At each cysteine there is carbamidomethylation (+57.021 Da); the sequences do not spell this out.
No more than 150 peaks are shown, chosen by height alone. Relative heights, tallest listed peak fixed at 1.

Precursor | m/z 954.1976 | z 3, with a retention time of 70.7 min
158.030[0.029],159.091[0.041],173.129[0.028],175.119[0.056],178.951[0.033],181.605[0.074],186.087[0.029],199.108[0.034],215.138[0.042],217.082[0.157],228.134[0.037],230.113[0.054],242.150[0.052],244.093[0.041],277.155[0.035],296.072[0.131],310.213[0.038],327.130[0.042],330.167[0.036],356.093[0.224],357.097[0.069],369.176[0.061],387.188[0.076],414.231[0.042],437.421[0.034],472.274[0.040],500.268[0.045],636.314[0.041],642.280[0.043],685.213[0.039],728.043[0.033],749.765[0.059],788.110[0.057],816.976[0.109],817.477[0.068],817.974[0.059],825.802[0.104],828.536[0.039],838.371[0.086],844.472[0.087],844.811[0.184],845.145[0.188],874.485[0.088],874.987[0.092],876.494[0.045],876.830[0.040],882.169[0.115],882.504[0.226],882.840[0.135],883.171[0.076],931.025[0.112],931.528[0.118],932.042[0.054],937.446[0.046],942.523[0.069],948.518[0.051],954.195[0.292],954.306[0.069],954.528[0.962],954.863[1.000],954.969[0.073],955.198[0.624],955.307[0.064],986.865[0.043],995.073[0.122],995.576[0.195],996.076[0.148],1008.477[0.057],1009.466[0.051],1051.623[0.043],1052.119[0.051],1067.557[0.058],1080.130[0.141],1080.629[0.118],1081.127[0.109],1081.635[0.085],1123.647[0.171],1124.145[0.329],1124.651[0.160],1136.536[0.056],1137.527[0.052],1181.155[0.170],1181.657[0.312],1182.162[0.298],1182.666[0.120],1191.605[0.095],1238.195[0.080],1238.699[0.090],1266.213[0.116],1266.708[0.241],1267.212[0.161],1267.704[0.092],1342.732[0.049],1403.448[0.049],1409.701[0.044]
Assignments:
mz,ion
175.119,y(1)+
816.976,y(15)++
874.485,y(16)++
931.025,y(17)++
995.073,y(18)++
1051.623,y(19)++
1080.130,y(20)++
1123.647,y(21)++
1181.155,y(22)++
1266.213,y(24)++
844.472,y(24)+++
882.169,y(25)+++
217.082,b(2)+
330.167,b(3)+
387.188,b(4)+
500.268,b(5)+
1191.605,y(11)-NH3+
369.176,b(4)-H2O+
472.274,a(5)+
948.518,p-NH3+++
954.195,p+++
817.477,y(15)++ 13C
817.974,y(15)++ 13C2
844.811,y(24)+++ 13C
845.145,y(24)+++ 13C2
874.987,y(16)++ 13C
882.504,y(25)+++ 13C
882.840,y(25)+++ 13C2
883.171,y(25)+++ 13C3
931.528,y(17)++ 13C
954.528,p+++ 13C
954.863,p+++ 13C2
955.198,p+++ 13C3
995.576,y(18)++ 13C
996.076,y(18)++ 13C2
1052.119,y(19)++ 13C
1080.629,y(20)++ 13C
1081.127,y(20)++ 13C2
1081.635,y(20)++ 13C3
1124.145,y(21)++ 13C
1124.651,y(21)++ 13C2
1181.657,y(22)++ 13C
1182.162,y(22)++ 13C2
1182.666,y(22)++ 13C3
1266.708,y(24)++ 13C
1267.212,y(24)++ 13C2
1267.704,y(24)++ 13C3
Proposed peptide: SEIGLDSGLKLDIVVIGSVVVSREGYR [high, 90%]
Monoisotopic mass: 2859.5706 Da; Mass error: +0.1 ppm; Matched intensity: 76%; Bonds covered: 12 of 26; Protein match: LD30155p (lost, Q9VN21); Residues whose order the peaks leave open: S1-E2, I13-Y26

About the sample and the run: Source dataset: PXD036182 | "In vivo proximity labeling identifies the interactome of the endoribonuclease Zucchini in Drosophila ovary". Species: Drosophila melanogaster. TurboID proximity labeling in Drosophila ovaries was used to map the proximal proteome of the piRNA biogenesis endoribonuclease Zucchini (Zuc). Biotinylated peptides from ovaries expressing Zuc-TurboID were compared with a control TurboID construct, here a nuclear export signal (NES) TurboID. Conditions of this sample: material: ovary; extract: streptavidin-enriched biotinylated peptides. Proteins were digested with trypsin. The peptide ions were fragmented by HCD; the mass spectrometer was Orbitrap Eclipse.